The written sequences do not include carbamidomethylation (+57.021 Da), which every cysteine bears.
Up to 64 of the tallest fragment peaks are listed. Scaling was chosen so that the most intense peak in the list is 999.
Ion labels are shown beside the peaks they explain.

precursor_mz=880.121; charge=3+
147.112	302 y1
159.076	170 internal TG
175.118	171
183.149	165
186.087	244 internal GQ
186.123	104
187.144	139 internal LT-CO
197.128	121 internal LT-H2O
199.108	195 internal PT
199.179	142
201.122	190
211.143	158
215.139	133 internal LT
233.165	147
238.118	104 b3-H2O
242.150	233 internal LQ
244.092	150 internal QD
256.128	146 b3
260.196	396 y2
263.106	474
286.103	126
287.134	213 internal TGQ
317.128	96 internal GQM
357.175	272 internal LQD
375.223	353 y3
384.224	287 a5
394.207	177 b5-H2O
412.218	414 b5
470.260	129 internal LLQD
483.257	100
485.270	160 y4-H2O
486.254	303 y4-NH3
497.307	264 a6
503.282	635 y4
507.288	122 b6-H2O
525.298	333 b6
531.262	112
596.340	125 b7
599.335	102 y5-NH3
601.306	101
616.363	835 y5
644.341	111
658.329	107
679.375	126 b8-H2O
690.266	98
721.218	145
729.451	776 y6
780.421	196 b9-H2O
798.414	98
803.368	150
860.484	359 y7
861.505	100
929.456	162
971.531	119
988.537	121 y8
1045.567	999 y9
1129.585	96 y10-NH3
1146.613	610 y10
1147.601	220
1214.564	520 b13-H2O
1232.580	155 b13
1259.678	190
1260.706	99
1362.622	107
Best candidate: GPTGVIATTMTDSFLTGQMLLQDLK
Reliability: 0.99
Modifications: none
Chemical formula: C115H192N28O38S2
Calculated monoisotopic mass: 2637.3394 Da
Share of listed intensity explained: 75%
Cleavages seen: 15 of 24
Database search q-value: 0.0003
Protein: NADPH:adrenodoxin oxidoreductase, mitochondrial (FDXR, P22570)
Species: Homo sapiens
Precursor neutral mass: 2637.341 Da

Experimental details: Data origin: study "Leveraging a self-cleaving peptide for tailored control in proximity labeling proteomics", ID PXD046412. Sampled organism(s): Homo sapiens. Experimental condition: material: cells; extract: streptavidin pull-down of biotinylated proteins. The proteins were cleaved with trypsin. The mass spectrometer used for acquisition was Q Exactive HF. Fragments with a clear isotope pattern were recalculated as singly charged ions.